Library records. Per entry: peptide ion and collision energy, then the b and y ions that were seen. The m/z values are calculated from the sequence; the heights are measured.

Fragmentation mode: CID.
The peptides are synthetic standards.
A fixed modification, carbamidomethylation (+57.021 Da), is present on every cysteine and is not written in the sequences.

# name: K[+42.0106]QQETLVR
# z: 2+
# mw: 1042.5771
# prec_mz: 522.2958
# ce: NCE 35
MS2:
745.420 [100] [y6]
299.171 [41] [b2]
617.362 [23] [y5]
488.319 [19] [y4]
556.273 [13] [b4]
175.119 [11] [y1]
274.187 [11] [y2]
387.271 [11] [y3]
427.230 [10] [b3]
869.473 [10] [b7]
873.479 [8] [y7]
770.404 [4] [b6]
657.320 [3] [b5]

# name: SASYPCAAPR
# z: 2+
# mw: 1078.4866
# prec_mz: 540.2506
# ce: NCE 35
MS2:
671.329 [100] [y6]
336.168 [39] [y6²⁺]
461.216 [27] [y8²⁺]
417.700 [16] [y7²⁺]
409.172 [13] [b4]
272.172 [12] [y2]
496.735 [11] [y9²⁺]
737.292 [11] [b7]
921.425 [11] [y8]
834.393 [10] [y7]
343.209 [9] [y3]
574.277 [7] [y5]
246.108 [6] [b3]
414.246 [6] [y4]
808.329 [6] [b8]
666.255 [5] [b6]
506.225 [4] [b5]
159.076 [2] [b2]
175.119 [2] [y1]
905.382 [1] [b9]

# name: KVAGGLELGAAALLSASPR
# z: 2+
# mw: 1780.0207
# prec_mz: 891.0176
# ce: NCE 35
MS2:
1013.574 [100] [y11]
1126.658 [58] [y12]
1255.700 [44] [y13]
768.461 [36] [b8]
814.478 [29] [y8]
1553.865 [23] [y17]
517.273 [21] [y5]
956.552 [21] [y10]
1482.828 [21] [y16]
630.357 [20] [y6]
743.441 [20] [y7]
1264.762 [18] [b14]
655.377 [15] [b7]
885.515 [15] [y9]
826.970 [14] [y18²⁺]
967.557 [13] [b11]
825.483 [12] [b9]
1038.594 [12] [b12]
526.335 [10] [b6]
1151.678 [10] [b13]
1425.806 [10] [y15]
1422.832 [7] [b16]
1509.864 [7] [b17]
1368.785 [6] [y14]
359.204 [5] [y3]
1652.933 [5] [y18]
430.241 [4] [y4]
755.435 [4] [b17²⁺]
1351.794 [4] [b15]
299.208 [3] [b3]
413.251 [3] [b5]
777.436 [3] [y17²⁺]
803.962 [3] [b18²⁺]
896.520 [3] [b10]
356.229 [2] [b4]
676.401 [2] [b15²⁺]
684.896 [2] [y14²⁺]
713.407 [2] [y15²⁺]
741.917 [2] [y16²⁺]
272.172 [1] [y2]
563.833 [1] [y12²⁺]
628.354 [1] [y13²⁺]
711.919 [1] [b16²⁺]
1606.916 [1] [b18]

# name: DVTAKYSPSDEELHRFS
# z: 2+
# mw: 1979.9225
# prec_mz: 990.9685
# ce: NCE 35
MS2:
1216.559 [100] [y10]
1303.591 [99] [y11]
1466.655 [84] [y12]
933.455 [82] [y16²⁺]
917.448 [68] [y7]
938.447 [43] [b16²⁺]
678.346 [32] [b6]
1064.490 [30] [b10]
883.921 [29] [y15²⁺]
864.913 [28] [b15²⁺]
797.878 [26] [y13²⁺]
833.397 [22] [y14²⁺]
765.378 [21] [b7]
659.362 [16] [y5]
788.405 [14] [y6]
546.278 [12] [y4]
1572.718 [10] [b14]
1119.506 [9] [y9]
1594.750 [9] [y13]
409.219 [8] [y3]
661.791 [7] [b12²⁺]
387.187 [6] [b4]
515.282 [5] [b5]
1032.474 [5] [y8]
1435.659 [5] [b13]
733.831 [4] [y12²⁺]
949.463 [4] [b9]
1322.575 [4] [b12]
316.150 [3] [b3]
862.430 [3] [b8]
1193.532 [3] [b11]
652.299 [2] [y11²⁺]
1665.787 [2] [y14]
608.783 [1] [y10²⁺]

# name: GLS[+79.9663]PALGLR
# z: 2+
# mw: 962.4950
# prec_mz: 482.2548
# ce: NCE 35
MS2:
626.398 [100] [y6]
338.111 [58] [b3]
345.224 [52] [y3]
793.397 [29] [y7]
397.202 [24] [y7²⁺]
458.309 [24] [y4]
453.744 [12] [y8²⁺]
619.285 [10] [b6]
171.113 [8] [b2]
313.703 [7] [y6²⁺]
529.346 [7] [y5]
175.119 [5] [y1]
506.201 [5] [b5]
288.203 [4] [y2]
789.391 [2] [b8]
265.176 [1] [y5²⁺]

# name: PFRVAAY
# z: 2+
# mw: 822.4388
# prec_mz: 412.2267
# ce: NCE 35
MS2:
642.372 [100] [b6]
182.081 [62] [y1]
321.690 [47] [b6²⁺]
571.335 [39] [b5]
253.118 [24] [y2]
579.325 [23] [y5]
726.393 [22] [y6]
286.171 [14] [b5²⁺]
401.230 [12] [b3]
500.298 [9] [b4]
245.128 [5] [b2]
250.653 [5] [b4²⁺]
324.155 [2] [y3]
423.224 [2] [y4]

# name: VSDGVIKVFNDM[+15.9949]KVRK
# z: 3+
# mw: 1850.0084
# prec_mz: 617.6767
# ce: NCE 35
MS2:
832.961 [100] [y14²⁺]
876.477 [82] [y15²⁺]
775.448 [50] [y13²⁺]
697.403 [41] [y11²⁺]
640.861 [24] [y10²⁺]
339.210 [15] [y5²⁺]
576.813 [12] [y9²⁺]
852.959 [12] [b15²⁺]
1174.610 [8] [b11]
359.156 [7] [b4]
527.279 [7] [y8²⁺]
746.937 [7] [y12²⁺]
402.282 [5] [y3]
458.225 [5] [b5]
530.377 [5] [y4]
571.309 [5] [b6]
677.413 [5] [y5]
792.440 [5] [y6]
774.908 [4] [b14²⁺]
187.108 [3] [b2]
302.135 [3] [b3]
303.214 [3] [y2]
396.723 [3] [y6²⁺]
453.745 [3] [y7²⁺]
587.809 [3] [b11²⁺]
699.404 [3] [b7]
725.374 [3] [b13²⁺]
798.472 [3] [b8]
906.483 [3] [y7]
1053.551 [3] [y8]
265.692 [1] [y4²⁺]
399.740 [1] [b8²⁺]
1152.619 [1] [y9]

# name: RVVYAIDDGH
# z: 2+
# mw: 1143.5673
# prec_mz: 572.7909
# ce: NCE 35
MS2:
989.505 [100] [b9]
817.457 [87] [b7]
932.484 [83] [b8]
702.430 [42] [b6]
328.125 [36] [y3]
443.152 [35] [y4]
213.098 [29] [y2]
988.473 [29] [y9]
495.256 [27] [b9²⁺]
556.236 [17] [y5]
589.346 [16] [b5]
518.309 [14] [b4]
355.245 [11] [b3]
790.337 [11] [y7]
627.273 [9] [y6]
466.745 [4] [b8²⁺]
889.405 [4] [y8]
256.177 [3] [b2]
409.232 [3] [b7²⁺]
314.140 [2] [y6²⁺]
445.206 [2] [y8²⁺]
494.740 [1] [y9²⁺]

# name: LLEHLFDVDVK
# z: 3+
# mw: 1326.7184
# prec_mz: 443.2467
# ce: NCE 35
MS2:
541.779 [100] [b9²⁺]
551.282 [68] [y9²⁺]
607.824 [63] [y10²⁺]
246.181 [51] [y2]
227.175 [15] [b2]
434.732 [10] [b7²⁺]
575.304 [10] [y5]
247.142 [7] [b4²⁺]
484.266 [6] [b8²⁺]
486.761 [6] [y8²⁺]
722.372 [6] [y6]
493.277 [5] [b4]
753.429 [5] [b6]
868.456 [5] [b7]
460.277 [4] [y4]
147.113 [3] [y1]
361.208 [3] [y3]
377.218 [3] [b6²⁺]
418.232 [3] [y7²⁺]
606.361 [3] [b5]
835.456 [3] [y7]
303.684 [1] [b5²⁺]

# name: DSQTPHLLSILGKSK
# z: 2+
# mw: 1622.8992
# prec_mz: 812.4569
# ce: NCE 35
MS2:
754.943 [100] [y14²⁺]
1192.741 [74] [y11]
732.461 [25] [y7]
845.545 [23] [y8]
596.874 [19] [y11²⁺]
739.404 [18] [b14²⁺]
1205.652 [17] [b11]
892.452 [14] [b8]
958.630 [14] [y9]
647.398 [13] [y12²⁺]
419.261 [11] [y4]
779.368 [11] [b7]
532.345 [10] [y5]
432.173 [9] [b4]
1095.688 [8] [y10]
1293.789 [8] [y12]
1390.769 [8] [b13]
1092.568 [7] [b10]
1262.674 [7] [b12]
548.348 [6] [y10²⁺]
645.429 [6] [y6]
666.284 [6] [b6]
711.427 [4] [y13²⁺]
979.484 [4] [b9]
331.125 [2] [b3]
362.240 [2] [y3]
234.145 [1] [y2]
695.888 [1] [b13²⁺]

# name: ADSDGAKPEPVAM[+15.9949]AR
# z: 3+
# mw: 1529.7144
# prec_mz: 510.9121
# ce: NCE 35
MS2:
672.832 [100] [y13²⁺]
571.803 [71] [y11²⁺]
330.679 [53] [y6²⁺]
464.229 [30] [y4]
629.316 [23] [y12²⁺]
660.350 [21] [y6]
443.726 [20] [y8²⁺]
543.292 [12] [y10²⁺]
871.379 [11] [b9]
389.130 [9] [b4]
187.071 [8] [b2]
436.193 [8] [b9²⁺]
484.720 [8] [b10²⁺]
563.297 [8] [y5]
534.254 [7] [b11²⁺]
730.346 [7] [y14²⁺]
274.103 [4] [b3]
393.191 [4] [y3]
517.189 [4] [b6]
645.284 [4] [b7]
446.152 [3] [b5]
175.119 [2] [y1]
232.618 [2] [y4²⁺]
246.156 [2] [y2]
569.772 [2] [b12²⁺]
789.392 [2] [y7]
371.672 [1] [b8²⁺]
643.290 [1] [b13²⁺]
886.445 [1] [y8]

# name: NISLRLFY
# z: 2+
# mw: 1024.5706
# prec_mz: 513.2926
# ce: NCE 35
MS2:
798.451 [100] [y6]
228.134 [26] [b2]
844.504 [24] [b7]
422.756 [11] [b7²⁺]
182.081 [9] [y1]
697.436 [8] [b6]
711.419 [8] [y5]
329.150 [6] [y2]
598.335 [5] [y4]
456.271 [3] [y7²⁺]
584.352 [3] [b5]
315.166 [2] [b3]
399.729 [2] [y6²⁺]
442.234 [2] [y3]